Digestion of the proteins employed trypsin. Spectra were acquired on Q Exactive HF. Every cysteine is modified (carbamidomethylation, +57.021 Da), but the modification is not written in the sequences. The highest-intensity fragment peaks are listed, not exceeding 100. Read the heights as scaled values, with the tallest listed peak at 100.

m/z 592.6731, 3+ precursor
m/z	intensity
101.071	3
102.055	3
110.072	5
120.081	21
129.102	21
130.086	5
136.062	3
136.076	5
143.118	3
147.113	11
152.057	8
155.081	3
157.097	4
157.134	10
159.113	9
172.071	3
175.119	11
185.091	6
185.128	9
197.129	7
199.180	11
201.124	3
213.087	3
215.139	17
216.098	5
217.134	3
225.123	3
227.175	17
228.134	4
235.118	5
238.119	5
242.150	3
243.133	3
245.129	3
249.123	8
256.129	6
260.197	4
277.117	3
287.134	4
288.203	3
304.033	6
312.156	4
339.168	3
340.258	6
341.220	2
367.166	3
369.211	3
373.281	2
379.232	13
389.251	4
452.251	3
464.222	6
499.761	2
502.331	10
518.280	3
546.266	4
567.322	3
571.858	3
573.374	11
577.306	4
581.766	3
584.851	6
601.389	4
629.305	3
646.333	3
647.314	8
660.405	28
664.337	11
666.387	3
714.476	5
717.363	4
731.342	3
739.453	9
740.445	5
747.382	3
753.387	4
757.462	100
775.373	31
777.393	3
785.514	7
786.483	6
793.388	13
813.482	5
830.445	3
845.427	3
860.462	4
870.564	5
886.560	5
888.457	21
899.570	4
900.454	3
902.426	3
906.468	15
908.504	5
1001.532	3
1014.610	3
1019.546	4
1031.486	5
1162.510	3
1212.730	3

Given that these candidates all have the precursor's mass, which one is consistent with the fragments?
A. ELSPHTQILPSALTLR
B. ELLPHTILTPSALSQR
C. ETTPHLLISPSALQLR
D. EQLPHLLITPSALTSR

Best fit: A

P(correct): 99%
Fragment annotation: y7 757.462, b7-H2O 775.373, y6 660.405, b8-H2O 888.457, a2 215.139, int(IL) 227.175, b8 906.468, y7++ 379.232, b7 793.388, int(IL-CO) 199.180, y5 573.374, y1 175.119, y4 502.331, int(AL-CO) 157.134, int(AL) 185.128, y7-H2O 739.453, b6-H2O 647.314, int(PSA) 256.129, int(PHTQ) 464.222, int(SP) 185.091, immonium H 110.072, int(PSA-H2O) 238.119, int(PH) 235.118, y3 389.251, b5-H2O 546.266, int(SP-CO) 157.097, b9 1019.546, int(PHTQI) 577.306, b3-H2O 312.156, b9-H2O 1001.532, int(QI) 242.150, int(LS) 201.124, int(LPSA) 369.211, b2-H2O 225.123, y12-H2O++ 666.387, a1 102.055, b2 243.133, immonium Q 101.071, y2 288.203, y11 1212.730